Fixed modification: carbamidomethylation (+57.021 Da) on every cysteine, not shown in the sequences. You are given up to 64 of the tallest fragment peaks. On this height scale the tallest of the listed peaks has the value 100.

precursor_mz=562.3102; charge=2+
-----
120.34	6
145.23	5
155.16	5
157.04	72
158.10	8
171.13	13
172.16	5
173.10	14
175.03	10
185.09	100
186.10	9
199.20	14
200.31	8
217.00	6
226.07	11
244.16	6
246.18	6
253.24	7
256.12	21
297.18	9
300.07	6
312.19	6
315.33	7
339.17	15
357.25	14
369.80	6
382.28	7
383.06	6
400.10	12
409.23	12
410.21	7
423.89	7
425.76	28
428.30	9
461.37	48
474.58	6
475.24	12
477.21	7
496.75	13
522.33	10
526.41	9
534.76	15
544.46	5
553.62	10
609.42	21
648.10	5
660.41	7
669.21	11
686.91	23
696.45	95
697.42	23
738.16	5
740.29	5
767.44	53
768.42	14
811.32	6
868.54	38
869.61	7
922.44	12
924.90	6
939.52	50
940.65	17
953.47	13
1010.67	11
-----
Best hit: LAATASSLYAR
Assignment confidence: 0.99
Modifications: none; Mass error: +2.2 ppm; Bonds covered: 10 of 10; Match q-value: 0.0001; Neutral mass: 1122.606 Da; Order not fixed by the main ion series: none
Annotation:
b_2 185.09
y_6 696.45
a_2 or y_1-18 157.04
y_7 767.44
y_9 939.52
y_9-18^2 461.37
y_8 868.54
y_5 609.42
b_3 256.12
y_9 M+1 940.65
b_4-18 339.17
b_4 357.25
y_7 M+1 768.42
y_3 409.23
y_9-17 922.44
y_10 1010.67
y_4 522.33
parent-18^2 553.62
y_1 175.03
b_5 428.30
y_8 M+1 869.61
y_2 246.18

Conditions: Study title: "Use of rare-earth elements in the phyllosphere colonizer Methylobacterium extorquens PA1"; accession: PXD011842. Source organism: Methylorubrum extorquens PA1. Sample details: strain: PA1; material: bacterial cells. Cleaved with trypsin. Fragmentation by HCD; spectra measured on Orbitrap Fusion. MS2 resolution: low (0.5 m/z tolerance).